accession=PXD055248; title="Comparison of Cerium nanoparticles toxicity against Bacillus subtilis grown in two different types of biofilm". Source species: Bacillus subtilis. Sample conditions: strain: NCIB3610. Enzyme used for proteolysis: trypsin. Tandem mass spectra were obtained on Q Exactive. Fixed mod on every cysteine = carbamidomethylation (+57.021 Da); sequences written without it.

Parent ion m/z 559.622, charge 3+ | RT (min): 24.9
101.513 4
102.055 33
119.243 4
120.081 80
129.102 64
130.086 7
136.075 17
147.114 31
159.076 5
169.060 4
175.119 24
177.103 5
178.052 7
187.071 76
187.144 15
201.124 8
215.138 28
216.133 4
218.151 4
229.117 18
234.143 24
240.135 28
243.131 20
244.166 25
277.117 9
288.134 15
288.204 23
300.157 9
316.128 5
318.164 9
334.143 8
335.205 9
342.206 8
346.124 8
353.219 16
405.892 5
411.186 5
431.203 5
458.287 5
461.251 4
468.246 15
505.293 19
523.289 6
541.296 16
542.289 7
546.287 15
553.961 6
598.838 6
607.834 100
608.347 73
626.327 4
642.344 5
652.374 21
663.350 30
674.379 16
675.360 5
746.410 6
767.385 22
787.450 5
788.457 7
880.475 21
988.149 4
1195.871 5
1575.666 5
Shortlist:
* EGFEPSDKLKEEIR	0.99
PTMs: none
Matched intensity: 41%
Cleavages seen: 8 of 13
Protein match: Acetyl-coenzyme A synthetase (acsA, P39062)
Position in protein: 507-520
Residues whose order the peaks leave open: E1-G2, P5-D7, K8-L9
Fragment annotation:
175.119,y1
288.204,y2
546.287,y4
674.379,y5
458.287,y7++
607.834,y10++
187.071,b2
334.143,b3
598.838,y10-H2O++
663.350,y11-H2O++
169.060,b2-H2O
316.128,b3-H2O
102.055,a1
159.076,a2
541.296,internal PSDKL
120.081,imm F